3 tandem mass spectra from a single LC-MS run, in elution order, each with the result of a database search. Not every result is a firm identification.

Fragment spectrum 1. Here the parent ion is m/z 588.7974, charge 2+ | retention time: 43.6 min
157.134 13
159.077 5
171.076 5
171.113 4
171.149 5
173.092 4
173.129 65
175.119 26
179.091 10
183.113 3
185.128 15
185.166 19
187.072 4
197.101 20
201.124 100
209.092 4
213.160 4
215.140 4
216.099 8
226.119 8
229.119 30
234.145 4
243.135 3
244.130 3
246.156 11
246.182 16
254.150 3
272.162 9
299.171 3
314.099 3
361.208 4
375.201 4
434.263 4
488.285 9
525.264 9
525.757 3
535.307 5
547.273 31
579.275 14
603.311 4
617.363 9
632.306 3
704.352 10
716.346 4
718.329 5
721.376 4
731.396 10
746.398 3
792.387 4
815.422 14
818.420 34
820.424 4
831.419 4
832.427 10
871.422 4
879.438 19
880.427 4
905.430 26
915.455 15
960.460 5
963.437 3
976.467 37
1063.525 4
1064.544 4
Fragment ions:
m/z 234.145: y2
m/z 434.263: y4
m/z 535.307: y5
m/z 721.376: y7
m/z 818.420: y8
m/z 229.119: b2
m/z 704.352: y7-NH3
m/z 201.124: a2
Match: DLEPGETSLSK at M+1
Confidence: near certain
Elemental formula: C49H82N12O21 | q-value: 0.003 | Residues whose order the peaks leave open: D1-L2, G5-E6, S8-L9, S10-K11

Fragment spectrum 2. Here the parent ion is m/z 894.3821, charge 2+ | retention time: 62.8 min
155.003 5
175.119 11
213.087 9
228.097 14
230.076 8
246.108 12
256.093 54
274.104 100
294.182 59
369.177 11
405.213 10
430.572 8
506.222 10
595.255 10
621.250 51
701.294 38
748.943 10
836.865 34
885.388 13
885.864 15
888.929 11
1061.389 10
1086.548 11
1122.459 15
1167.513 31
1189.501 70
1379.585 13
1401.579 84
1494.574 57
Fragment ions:
m/z 294.182: y2
m/z 1167.513: y10
m/z 1401.579: y12
m/z 701.294: y12 2+
m/z 836.865: y15 2+
m/z 274.104: b3
m/z 621.250: b6
m/z 1122.459: b11
m/z 1494.574: b14
m/z 405.213: y3-H2O
m/z 256.093: b3-H2O
m/z 369.177: b4-H2O
m/z 246.108: a3
m/z 885.864: p-NH3 2+
m/z 230.076: internal DN
Match: DGTLPDPTSTDNEEFK with a sodium ion in place of a proton (+21.982 Da); the site is not settled
Confidence: toss-up

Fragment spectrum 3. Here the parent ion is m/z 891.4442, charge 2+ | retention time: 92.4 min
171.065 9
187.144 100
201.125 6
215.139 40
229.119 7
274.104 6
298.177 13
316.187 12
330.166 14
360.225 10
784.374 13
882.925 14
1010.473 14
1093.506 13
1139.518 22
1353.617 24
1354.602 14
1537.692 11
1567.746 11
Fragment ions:
m/z 360.225: y3
m/z 1010.473: y9
m/z 1139.518: y10
m/z 1353.617: y12
m/z 1567.746: y14
m/z 784.374: y14 2+
m/z 215.139: b2
m/z 316.187: b3
m/z 1093.506: b10
m/z 298.177: b3-H2O
m/z 187.144: a2
m/z 882.925: p-NH3 2+
m/z 201.125: internal LD-CO
m/z 229.119: internal LD
m/z 330.166: internal TLD
Match: TITLDVEPSDTIDNVK and a sodium ion in place of a proton (+21.982 Da), position not fixed by the fragments
Confidence: toss-up

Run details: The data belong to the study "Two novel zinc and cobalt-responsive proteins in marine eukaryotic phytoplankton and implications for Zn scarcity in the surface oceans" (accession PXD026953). The study asks how marine diatoms respond at the proteome level to scarce zinc and cobalt, and identifies two Zn/Co responsive proteins (ZCRP-A and ZCRP-B). In this dataset, Thalassiosira pseudonana cultures grown with added zinc (no cobalt) or with a range of added cobalt (no zinc) were analysed by label-free global proteomics. The sample: organism: Thalassiosira pseudonana; strain: CCMP1335; material: whole cells; treatment: cobalt added (no zinc); time: log phase; medium: EDTA-buffered trace metal seawater medium. Digestion enzyme: trypsin. What were the spectra measured on? Q Exactive.